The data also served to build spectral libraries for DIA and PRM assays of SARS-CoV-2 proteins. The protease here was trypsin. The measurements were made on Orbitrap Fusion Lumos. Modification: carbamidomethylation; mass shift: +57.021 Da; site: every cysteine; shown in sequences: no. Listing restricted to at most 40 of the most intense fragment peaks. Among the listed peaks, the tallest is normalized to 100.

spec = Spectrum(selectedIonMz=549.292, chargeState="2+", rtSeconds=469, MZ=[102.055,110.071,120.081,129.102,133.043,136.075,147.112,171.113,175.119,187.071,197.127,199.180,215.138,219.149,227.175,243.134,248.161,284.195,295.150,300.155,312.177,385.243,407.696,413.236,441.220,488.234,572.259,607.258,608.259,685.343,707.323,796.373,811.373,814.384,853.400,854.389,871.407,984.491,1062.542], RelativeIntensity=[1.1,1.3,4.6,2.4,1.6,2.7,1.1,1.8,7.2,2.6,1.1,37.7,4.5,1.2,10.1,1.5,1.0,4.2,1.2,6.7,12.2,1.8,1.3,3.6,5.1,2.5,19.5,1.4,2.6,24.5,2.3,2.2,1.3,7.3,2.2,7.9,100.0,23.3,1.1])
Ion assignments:
| m/z | ion |
|---|---|
| 175.12 | y1 |
| 312.18 | y2 |
| 441.22 | y3 |
| 572.26 | y4 |
| 685.34 | y5 |
| 814.38 | y6 |
| 407.70 | y6++ |
| 871.41 | y7 |
| 984.49 | y8 |
| 227.18 | b2 |
| 284.20 | b3 |
| 413.24 | b4 |
| 295.15 | y2-NH3 |
| 796.37 | y6-H2O |
| 853.40 | y7-H2O |
| 199.18 | a2 |
| 385.24 | a4 |
| 171.11 | internal-LG |
| 187.07 | internal-GE |
| 215.14 | internal-EI-CO |
| 243.13 | internal-EI |
| 300.16 | internal-LGE |
| 102.06 | immonium E |
| 110.07 | immonium H |
Potential peptides: {"LLGEIMEHR": "very strong"}
PTMs: none | Chemical formula: C47H80N14O14S | Backbone bonds with an ion: 8 of 8 | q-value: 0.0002 | Residues the ladder does not order: none